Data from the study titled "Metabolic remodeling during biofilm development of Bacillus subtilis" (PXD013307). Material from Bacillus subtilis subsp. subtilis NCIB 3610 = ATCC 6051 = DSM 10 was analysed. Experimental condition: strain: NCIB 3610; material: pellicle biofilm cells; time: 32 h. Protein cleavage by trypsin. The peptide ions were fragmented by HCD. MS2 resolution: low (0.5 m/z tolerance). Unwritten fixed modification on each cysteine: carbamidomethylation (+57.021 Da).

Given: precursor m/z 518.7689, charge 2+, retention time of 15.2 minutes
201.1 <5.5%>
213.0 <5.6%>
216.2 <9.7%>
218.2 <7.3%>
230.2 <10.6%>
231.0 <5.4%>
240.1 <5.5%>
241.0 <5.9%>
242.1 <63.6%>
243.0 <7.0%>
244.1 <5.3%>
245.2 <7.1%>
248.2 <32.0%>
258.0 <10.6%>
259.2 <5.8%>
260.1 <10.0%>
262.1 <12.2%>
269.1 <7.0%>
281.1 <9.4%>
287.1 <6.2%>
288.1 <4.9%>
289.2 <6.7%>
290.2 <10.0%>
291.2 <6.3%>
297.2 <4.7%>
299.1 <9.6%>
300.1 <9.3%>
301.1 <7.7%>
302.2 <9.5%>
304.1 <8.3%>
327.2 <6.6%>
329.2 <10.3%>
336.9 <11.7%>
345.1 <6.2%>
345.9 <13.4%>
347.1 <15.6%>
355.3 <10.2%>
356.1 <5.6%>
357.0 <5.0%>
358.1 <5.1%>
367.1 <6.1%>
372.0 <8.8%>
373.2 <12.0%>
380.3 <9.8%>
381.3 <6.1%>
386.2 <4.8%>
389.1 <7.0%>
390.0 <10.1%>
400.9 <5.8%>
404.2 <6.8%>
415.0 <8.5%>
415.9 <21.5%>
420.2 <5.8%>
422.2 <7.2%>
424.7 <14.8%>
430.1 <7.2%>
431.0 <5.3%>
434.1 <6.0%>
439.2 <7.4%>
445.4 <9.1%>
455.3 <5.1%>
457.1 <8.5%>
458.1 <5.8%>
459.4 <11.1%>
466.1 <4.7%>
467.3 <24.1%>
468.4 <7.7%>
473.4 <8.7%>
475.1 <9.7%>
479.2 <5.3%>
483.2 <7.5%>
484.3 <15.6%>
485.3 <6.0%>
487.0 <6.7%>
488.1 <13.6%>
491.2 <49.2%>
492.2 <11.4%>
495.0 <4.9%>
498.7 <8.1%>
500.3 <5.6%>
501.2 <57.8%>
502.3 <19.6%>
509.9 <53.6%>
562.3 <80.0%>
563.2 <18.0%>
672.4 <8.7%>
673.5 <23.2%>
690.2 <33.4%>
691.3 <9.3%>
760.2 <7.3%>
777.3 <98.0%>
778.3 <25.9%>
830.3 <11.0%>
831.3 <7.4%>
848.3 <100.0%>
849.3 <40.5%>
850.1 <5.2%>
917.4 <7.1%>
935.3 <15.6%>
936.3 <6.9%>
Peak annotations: [(248.2, "y2"), (434.1, "y4"), (491.2, "y5"), (562.3, "y6"), (777.3, "y8"), (848.3, "y9"), (424.7, "y9++"), (935.3, "y10"), (260.1, "b3"), (475.1, "b5"), (830.3, "y9-H2O"), (917.4, "y10-H2O"), (457.1, "b5-H2O"), (329.2, "y3-H2O or b4-H2O"), (347.1, "b4 or y3"), (690.2, "y7 or b8"), (509.9, "p-H2O++"), (492.2, "y5 isotope"), (563.2, "y6 isotope"), (778.3, "y8 isotope"), (849.3, "y9 isotope"), (936.3, "y10 isotope")]
Best candidate: TSASQAGSVTK (confidence 99%)
Chemical formula: C41H73N13O18; Calculated monoisotopic mass: 1035.5197 Da; Error: +3.5 ppm; Matched intensity: 46%; Cleavages seen: 7 of 10; Order not shown by the fragments: S4-Q5, S8-V9, T10-K11